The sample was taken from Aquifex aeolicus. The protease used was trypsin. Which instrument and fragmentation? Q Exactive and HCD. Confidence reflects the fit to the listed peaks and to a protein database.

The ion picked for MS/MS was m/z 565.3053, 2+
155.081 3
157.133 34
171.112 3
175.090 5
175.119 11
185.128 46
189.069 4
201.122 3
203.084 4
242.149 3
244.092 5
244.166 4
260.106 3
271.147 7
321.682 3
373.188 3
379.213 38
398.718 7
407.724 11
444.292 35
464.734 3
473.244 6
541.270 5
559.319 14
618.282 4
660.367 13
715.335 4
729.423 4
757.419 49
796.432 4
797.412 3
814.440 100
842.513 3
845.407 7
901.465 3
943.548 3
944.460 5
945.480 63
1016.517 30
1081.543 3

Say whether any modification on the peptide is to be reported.
No reportable modification.

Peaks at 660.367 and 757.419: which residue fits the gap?
The gap is 97.052, which matches proline (P), residue mass 97.053.

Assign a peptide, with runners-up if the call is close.
IAMGPTDGLVR
How sure: 99%
Close rivals: none

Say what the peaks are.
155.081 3 GP internal
157.133 34 a2+
171.112 3 GL internal
175.090 5 AM-CO internal
175.119 11 y1+
185.128 46 b2+
189.069 4 MG internal
201.122 3 ?
203.084 4 AM internal
242.149 3 ?
244.092 5 ?
244.166 4 ?
260.106 3 AMG internal
271.147 7 ?
321.682 3 y6-H2O++
373.188 3 b4+
379.213 38 y7++
398.718 7 y8-H2O++
407.724 11 y8++
444.292 35 y4+
464.734 3 y9-NH3++
473.244 6 y9++
541.270 5 ?
559.319 14 y5+
618.282 4 ?
660.367 13 y6+
715.335 4 ?
729.423 4 ?
757.419 49 y7+
796.432 4 y8-H2O+
797.412 3 y8-NH3+
814.440 100 y8+
842.513 3 ?
845.407 7 ?
901.465 3 ?
943.548 3 ?
944.460 5 ?
945.480 63 y9+
1016.517 30 y10+
1081.543 3 ?

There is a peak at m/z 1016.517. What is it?
m/z: 1016.517 | Ion: y10+ | Description: the last 10 residues (AMGPTDGLVR), charge 1+

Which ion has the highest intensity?
That's y8+ at m/z 814.440, in other words the last 8 residues (GPTDGLVR), charge 1+.

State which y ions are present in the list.
y1, y4, y5, y6, y7, y8, y9 and y10.

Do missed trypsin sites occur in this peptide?
It has none.